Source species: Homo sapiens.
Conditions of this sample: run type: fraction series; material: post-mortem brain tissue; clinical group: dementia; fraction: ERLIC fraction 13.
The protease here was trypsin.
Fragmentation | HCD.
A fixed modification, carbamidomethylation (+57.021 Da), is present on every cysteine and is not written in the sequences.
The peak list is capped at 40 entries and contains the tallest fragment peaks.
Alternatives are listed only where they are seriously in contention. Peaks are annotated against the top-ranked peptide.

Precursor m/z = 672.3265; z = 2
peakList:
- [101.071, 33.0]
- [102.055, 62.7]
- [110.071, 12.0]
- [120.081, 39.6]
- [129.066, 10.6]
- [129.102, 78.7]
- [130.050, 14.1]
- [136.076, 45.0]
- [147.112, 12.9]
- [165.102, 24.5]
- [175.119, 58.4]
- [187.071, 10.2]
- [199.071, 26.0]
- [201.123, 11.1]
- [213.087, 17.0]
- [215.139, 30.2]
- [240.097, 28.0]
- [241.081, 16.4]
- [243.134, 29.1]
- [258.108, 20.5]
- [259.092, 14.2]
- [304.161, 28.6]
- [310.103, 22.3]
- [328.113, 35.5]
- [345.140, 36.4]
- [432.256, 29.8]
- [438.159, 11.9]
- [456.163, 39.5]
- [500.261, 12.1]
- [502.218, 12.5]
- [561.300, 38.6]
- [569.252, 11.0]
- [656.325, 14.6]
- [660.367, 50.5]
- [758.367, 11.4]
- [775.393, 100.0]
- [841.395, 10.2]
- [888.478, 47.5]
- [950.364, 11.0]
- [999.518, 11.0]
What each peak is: 175.119: y1, 304.161: y2, 432.256: y3, 561.300: y4, 660.367: y5, 775.393: y6, 888.478: y7, 199.071: b2, 328.113: b3, 569.252: b5, 758.367: y6-NH3, 999.518: y8-NH3, 500.261: y8-NH3++, 310.103: b3-H2O, 438.159: b4-H2O, 240.097: int(EQ-H2O), 258.108: int(EQ), 345.140: int(SEQ), 101.071: Q immonium, 102.055: E immonium
Peptide: (pyro)-QSEQLDVEKER, probability 99%
PTMs: cyclisation to pyroglutamate on the N-terminus | Chemical formula: C55H90N16O23 | Calculated monoisotopic mass: 1342.6365 Da | Precursor error: +1.5 ppm | Intensity explained: 60% | Cleavages seen: 9 of 10 | Protein match: GRIP and coiled-coil domain-containing protein 2 (GCC2, Q8IWJ2) | Location: 1029-1039 | Observed mass: 1342.638 Da